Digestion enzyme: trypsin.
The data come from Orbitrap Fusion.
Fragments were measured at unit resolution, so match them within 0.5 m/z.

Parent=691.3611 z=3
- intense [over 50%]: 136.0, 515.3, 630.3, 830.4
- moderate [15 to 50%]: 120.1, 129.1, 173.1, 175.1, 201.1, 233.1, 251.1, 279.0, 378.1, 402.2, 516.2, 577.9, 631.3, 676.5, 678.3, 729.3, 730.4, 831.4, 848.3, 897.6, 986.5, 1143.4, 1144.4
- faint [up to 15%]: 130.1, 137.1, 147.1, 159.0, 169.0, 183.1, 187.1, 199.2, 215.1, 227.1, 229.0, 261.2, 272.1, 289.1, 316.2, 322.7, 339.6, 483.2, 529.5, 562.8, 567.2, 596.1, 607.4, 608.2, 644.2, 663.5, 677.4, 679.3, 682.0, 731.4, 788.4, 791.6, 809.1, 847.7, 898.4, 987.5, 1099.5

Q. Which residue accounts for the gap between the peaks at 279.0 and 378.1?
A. Measured gap 99.1 versus residue mass 99.1: a match to valine (V).

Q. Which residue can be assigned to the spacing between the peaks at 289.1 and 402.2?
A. They sit 113.1 apart, and that matches leucine or isoleucine (L/I) (residue mass 113.1).

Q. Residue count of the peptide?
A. Its length is 18 residues.

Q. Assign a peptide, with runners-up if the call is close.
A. YDVLTEHDLGVTVDLINR
Reliability: 99%

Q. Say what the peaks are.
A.
y5: 630.3
y7: 830.4
imm(Y): 136.0
y4: 515.3
b2: 279.0
y6: 729.3
y5 M+1: 631.3
y7 M+1: 831.4
b10: 1143.4
y3: 402.2
y16^2: 897.6
y9: 986.5
y12^2: 676.5
b3: 378.1
y1: 175.1
y15^2: 848.3
y6 M+1: 730.4
b10 M+1: 1144.4
y4 M+1: 516.2
a2: 251.1
y9 M+1: 987.5
y2: 289.1
b12-18^2: 663.5
y14^2: 791.6
y10: 1099.5